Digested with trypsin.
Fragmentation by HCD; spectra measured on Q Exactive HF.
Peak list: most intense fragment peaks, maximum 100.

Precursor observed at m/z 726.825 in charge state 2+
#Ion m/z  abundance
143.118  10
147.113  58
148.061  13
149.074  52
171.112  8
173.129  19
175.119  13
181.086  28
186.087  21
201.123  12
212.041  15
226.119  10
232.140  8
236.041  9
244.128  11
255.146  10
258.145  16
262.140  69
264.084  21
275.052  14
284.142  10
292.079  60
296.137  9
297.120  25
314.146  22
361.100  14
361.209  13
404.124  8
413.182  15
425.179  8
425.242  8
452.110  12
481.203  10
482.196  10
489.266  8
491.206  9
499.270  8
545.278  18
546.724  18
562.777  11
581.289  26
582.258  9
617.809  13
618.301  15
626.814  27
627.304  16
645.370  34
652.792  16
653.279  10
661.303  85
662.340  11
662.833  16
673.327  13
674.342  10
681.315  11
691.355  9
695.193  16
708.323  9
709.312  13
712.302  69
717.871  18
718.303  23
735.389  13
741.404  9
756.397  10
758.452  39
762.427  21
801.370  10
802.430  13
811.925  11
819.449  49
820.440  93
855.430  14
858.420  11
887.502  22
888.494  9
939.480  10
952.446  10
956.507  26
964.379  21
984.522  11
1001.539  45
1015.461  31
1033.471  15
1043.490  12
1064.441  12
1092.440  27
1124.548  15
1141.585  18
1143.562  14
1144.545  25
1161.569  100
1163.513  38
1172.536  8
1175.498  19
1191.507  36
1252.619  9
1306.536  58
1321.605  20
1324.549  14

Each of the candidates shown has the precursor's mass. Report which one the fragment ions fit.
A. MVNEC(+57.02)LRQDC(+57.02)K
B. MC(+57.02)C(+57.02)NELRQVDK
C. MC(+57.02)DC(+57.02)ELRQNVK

The answer is B. Matched ions (b and y): 4 for A, 20 for B and 7 for C.

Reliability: 0.99
Peak identities: 147.11: y1 | 244.13: y2-H2O | 262.14: y2 | 264.08: a2 | 292.08: b2 | 361.21: y3 | 404.12: C(+57.02)NE internal | 452.11: b3 | 489.27: y4 | 546.72: b8^2+ | 581.29: y9^2+ | 645.37: y5 | 652.79: y10-NH3^2+ | 661.30: y10^2+ | 695.19: b5 | 758.45: y6 | 887.50: y7 | 964.38: b7 | 1001.54: y8 | 1064.44: a8 | 1092.44: b8 | 1143.56: y9-H2O | 1144.55: y9-NH3 | 1161.57: y9 | 1163.51: a9 | 1191.51: b9 | 1306.54: b10 | 1321.61: y10